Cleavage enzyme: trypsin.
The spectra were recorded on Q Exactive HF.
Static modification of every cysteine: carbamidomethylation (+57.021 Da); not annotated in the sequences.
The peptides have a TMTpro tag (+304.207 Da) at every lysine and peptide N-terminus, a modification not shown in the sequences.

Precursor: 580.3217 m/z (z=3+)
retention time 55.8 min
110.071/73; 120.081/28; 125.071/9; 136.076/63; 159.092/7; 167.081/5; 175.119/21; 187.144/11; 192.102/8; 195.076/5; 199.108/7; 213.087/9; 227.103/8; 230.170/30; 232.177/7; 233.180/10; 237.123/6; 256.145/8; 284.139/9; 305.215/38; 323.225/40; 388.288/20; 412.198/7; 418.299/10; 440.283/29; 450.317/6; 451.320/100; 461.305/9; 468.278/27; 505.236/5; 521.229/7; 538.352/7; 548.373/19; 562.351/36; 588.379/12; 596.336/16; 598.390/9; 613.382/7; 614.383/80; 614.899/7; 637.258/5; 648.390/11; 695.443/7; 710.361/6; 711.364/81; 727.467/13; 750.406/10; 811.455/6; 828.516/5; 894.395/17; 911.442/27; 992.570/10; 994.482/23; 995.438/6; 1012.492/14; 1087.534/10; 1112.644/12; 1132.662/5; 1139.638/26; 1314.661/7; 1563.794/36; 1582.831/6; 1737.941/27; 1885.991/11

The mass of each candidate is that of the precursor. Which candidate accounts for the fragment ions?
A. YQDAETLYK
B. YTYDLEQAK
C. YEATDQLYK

Option: A; peptide: YQDAETLYK. Tally of matched b and y ions: 9 for A, 2 for B and 5 for C.

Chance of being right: 99%
Assignments: 451.32 -> y1, 614.38 -> y2, 727.47 -> y3, 828.52 -> y4, 468.28 -> b1, 596.34 -> b2, 711.36 -> b3, 911.44 -> b5, 1012.49 -> b6, 994.48 -> b6-H2O, 440.28 -> a1, 136.08 -> imm. Y, 305.22 -> cleaved tag